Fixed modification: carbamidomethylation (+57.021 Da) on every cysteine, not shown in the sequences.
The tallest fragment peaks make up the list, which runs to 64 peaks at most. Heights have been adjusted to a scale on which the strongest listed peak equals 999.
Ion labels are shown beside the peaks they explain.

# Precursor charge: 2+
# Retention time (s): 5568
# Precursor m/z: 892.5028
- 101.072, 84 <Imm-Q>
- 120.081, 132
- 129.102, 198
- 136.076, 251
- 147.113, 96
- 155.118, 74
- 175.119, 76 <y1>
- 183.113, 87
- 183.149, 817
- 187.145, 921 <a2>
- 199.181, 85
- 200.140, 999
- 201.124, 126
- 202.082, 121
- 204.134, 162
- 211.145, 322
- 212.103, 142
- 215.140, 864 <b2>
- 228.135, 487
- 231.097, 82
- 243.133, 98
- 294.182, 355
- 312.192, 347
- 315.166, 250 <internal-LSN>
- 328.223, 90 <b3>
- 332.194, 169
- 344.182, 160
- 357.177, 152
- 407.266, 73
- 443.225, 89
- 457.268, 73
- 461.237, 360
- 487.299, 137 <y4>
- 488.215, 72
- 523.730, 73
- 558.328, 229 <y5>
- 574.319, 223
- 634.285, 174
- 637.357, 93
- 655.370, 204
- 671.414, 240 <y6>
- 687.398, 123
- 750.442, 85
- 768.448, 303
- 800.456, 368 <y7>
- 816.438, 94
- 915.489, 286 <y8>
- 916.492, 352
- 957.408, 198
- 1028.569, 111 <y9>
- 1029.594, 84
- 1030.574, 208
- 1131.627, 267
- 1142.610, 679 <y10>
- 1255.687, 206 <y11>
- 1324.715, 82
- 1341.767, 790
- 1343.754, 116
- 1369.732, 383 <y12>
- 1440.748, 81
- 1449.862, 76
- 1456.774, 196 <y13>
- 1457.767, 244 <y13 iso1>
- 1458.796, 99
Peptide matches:
  TLLSNLNLDELAAQLR [99%]
Mods: none
Precursor error: +4.0 ppm
Share of listed intensity explained: 35%
Cleavages seen: 12 of 15
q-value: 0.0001
Protein: DNA-directed RNA polymerase subunit beta' (rpoC, A0AA87NRH8)
Residues: 177-192
Apparently also in the isolation window: NIENYGNTSAASIPITLTELIEQGK/3 at m/z 892.80, with y1 147.113, y2 204.134, b2 228.135, y3 332.194, b3 357.177, y5 574.319, b5 634.285, y6 687.398, y7 816.438, y9 1030.574, y10 1131.627

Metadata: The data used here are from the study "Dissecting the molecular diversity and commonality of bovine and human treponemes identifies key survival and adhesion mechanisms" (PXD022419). Sample details: organism: Treponema sp. T19; material: cell pellet. The protease here was trypsin. These spectra were measured on Q Exactive.